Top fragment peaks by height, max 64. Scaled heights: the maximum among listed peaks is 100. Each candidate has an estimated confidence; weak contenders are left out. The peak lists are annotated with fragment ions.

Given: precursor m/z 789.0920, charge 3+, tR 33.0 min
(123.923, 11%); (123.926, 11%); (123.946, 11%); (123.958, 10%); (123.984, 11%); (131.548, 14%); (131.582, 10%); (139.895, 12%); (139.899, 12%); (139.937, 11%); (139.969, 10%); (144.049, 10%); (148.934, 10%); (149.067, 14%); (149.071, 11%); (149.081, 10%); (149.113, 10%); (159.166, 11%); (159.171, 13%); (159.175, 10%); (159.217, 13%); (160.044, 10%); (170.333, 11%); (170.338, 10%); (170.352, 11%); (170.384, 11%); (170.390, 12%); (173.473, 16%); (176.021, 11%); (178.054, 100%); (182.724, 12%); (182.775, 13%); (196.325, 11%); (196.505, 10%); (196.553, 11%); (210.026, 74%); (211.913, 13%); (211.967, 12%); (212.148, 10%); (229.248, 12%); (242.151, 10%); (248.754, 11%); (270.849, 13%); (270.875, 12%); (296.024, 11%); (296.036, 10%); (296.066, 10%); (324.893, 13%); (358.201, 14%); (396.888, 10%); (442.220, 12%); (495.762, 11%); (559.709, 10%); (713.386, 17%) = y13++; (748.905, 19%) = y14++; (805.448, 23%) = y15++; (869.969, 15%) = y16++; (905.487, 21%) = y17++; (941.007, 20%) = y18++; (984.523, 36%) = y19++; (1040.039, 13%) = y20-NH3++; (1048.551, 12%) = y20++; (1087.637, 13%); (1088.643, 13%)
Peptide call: GVIQSAAELAGGYAAH[Carbamidomethyl]NLLSLPR (prob. 30%)
Observed mass: 2364.254 Da

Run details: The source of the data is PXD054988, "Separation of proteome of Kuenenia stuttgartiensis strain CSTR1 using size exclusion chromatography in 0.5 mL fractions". Sampled organism(s): Candidatus Kuenenia stuttgartensis. Experimental condition: run type: fraction series; strain: CSTR1; material: cell extract; extract: size exclusion fraction F18 (0.5 mL); fraction: F18. Digestion: trypsin. Tandem mass spectra were obtained on Orbitrap Fusion by means of HCD fragmentation.